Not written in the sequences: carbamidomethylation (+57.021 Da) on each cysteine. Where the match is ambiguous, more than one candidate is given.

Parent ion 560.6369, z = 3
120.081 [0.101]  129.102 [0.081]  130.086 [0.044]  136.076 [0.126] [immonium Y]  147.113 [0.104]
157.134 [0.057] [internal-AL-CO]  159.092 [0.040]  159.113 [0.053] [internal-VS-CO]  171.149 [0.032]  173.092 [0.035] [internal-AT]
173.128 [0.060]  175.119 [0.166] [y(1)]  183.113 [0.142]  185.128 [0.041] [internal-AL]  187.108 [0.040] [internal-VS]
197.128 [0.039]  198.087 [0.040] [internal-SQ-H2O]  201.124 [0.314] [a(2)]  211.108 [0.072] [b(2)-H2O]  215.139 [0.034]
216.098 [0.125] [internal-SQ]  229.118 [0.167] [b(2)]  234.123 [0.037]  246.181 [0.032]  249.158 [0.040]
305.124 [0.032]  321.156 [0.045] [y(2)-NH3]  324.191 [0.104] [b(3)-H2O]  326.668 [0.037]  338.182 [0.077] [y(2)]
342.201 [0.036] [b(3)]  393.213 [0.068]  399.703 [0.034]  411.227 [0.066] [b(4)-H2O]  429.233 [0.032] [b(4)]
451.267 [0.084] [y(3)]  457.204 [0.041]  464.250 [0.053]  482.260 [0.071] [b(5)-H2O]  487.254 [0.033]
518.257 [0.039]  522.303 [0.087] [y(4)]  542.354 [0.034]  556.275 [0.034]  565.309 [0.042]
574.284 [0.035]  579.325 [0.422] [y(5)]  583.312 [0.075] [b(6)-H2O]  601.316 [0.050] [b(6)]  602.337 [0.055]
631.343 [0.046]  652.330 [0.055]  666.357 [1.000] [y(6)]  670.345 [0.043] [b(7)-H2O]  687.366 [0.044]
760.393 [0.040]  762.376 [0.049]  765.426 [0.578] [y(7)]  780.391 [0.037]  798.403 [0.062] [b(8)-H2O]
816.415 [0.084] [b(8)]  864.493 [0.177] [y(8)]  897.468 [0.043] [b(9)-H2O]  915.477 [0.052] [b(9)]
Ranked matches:
#1 EVLSATSQVVSGALYR (99%)
Mods: none
Calculated monoisotopic mass: 1678.8890 Da
Cleavages seen: 12 of 15
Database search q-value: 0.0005
Neutral mass: 1678.889 Da

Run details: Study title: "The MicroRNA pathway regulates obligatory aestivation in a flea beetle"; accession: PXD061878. The sample was sourced from Psylliodes chrysocephalus. The sample: material: whole body, adult females (pool of 4). The enzyme used for digestion was trypsin. Instrument: Q Exactive; fragmentation: HCD.